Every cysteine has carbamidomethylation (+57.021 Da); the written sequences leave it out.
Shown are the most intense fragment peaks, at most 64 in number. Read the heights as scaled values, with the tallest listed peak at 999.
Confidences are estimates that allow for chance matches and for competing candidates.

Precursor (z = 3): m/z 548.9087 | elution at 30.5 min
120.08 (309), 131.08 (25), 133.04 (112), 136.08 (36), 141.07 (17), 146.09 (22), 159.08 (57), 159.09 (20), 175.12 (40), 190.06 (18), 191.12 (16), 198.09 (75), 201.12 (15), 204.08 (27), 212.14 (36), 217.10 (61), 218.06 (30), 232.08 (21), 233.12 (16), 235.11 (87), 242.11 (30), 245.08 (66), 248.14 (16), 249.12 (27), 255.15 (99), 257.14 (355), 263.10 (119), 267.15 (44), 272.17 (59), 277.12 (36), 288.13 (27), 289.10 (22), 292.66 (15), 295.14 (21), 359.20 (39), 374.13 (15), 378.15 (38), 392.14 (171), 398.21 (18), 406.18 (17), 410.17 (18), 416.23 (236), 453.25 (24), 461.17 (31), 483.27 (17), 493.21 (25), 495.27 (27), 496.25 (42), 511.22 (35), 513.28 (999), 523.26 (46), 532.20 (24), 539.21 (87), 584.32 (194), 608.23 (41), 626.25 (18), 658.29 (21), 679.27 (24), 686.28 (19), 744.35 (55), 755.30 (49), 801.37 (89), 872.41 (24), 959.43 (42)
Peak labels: 175.12 is y1 +R; 272.17 is y2 +P; 359.20 is y3 +S; 416.23 is y4 +G; 513.28 is y5 +P; 257.14 is y5 2+; 584.32 is y6 +A; 292.66 is y6 2+; 744.35 is y7 +C; 801.37 is y8 +G; 872.41 is y9 +A; 959.43 is y10 +S; 263.10 is b2 +FD; 392.14 is b3 +E; 539.21 is b4 +F; 686.28 is b5 +F; 255.15 is y2-NH3; 398.21 is y4-H2O; 495.27 is y5-H2O; 496.25 is y5-NH3; 248.14 is y5-H2O 2+; 374.13 is b3-H2O; 755.30 is b6-H2O; 235.11 is a2; 511.22 is a4; 658.29 is a5; 131.08 is SA-CO internal; 141.07 is SA-H2O internal; 159.08 is SA internal; 190.06 is GC-CO internal; 204.08 is CA-CO internal; 218.06 is GC internal; 232.08 is CA internal; 242.11 is PGS internal; 245.08 is DE internal; 249.12 is EF-CO internal; 267.15 is FF-CO internal; 277.12 is EF internal; 289.10 is AGC internal; 295.14 is FF internal; 120.08 is imm(F); 133.04 is imm(C(cam))
Plausible peptides:
* FDEFFSAGCAPGSPR, 99%
Mods: only the fixed ones | Precursor mass error: +0.3 ppm | Explained intensity: 86% | Backbone bonds with an ion: 13 of 14 | Protein match: Serotransferrin (TF, Q29443) | Position in protein: 499-513 | Neutral mass: 1643.704 Da

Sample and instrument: Protease for the digest: trypsin. MS used: Q Exactive.